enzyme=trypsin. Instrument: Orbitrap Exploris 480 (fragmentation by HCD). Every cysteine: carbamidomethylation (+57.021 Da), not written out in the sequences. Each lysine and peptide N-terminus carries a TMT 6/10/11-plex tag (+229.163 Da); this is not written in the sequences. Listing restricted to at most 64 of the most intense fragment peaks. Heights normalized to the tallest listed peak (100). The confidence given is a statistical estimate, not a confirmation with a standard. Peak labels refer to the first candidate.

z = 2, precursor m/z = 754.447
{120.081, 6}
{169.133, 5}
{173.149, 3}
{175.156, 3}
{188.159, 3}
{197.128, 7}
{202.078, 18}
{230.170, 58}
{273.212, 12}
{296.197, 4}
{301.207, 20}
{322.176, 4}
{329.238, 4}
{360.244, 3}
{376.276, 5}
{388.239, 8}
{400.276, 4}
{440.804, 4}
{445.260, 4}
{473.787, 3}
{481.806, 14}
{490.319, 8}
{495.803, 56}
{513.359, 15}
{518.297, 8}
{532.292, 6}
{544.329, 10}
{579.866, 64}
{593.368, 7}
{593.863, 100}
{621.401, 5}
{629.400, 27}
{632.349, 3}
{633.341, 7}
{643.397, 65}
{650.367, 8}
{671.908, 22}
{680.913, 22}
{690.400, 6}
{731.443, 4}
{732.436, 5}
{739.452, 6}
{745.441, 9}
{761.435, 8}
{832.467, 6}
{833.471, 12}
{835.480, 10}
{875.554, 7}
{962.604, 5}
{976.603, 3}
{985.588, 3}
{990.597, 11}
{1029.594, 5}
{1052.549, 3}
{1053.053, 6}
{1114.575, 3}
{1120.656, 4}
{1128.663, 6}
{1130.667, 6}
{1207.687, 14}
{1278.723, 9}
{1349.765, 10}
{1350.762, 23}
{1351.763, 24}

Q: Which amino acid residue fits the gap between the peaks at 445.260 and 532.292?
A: The gap comes to 87.032. The residue that fits is serine (S), residue mass 87.032.

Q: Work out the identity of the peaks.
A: imm. F 120.081 | PV-CO internal 169.133 | PV internal 197.128 | tag ion 230.170 | a1 273.212 | PVV internal 296.197 | b1 301.207 | y3 322.176 | a2 360.244 | b2 388.239 | b3 445.260 | b6^2 495.803 | y5 518.297 | b4 532.292 | b7^2 544.329 | b8^2 593.863 | b5 633.341 | b9^2 643.397 | b10^2 671.908 | prec-H2O^2 745.441 | y6 875.554 | a6 962.604 | y7 976.603 | b6 990.597 | y9 1120.656 | y10 1207.687

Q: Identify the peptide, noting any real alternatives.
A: ASGSTKPVVGF (very high, 99%)

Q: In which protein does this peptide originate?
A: Succinate--CoA ligase [ADP-forming] subunit alpha (sucD, A0A1Z3W3T2, Chryseobacterium indologenes), residues 224 to 234; the same sequence is also encoded elsewhere (other genes: 1).

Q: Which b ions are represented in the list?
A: b1, b2, b3, b4, b5, b6, b7, b8, b9 and b10.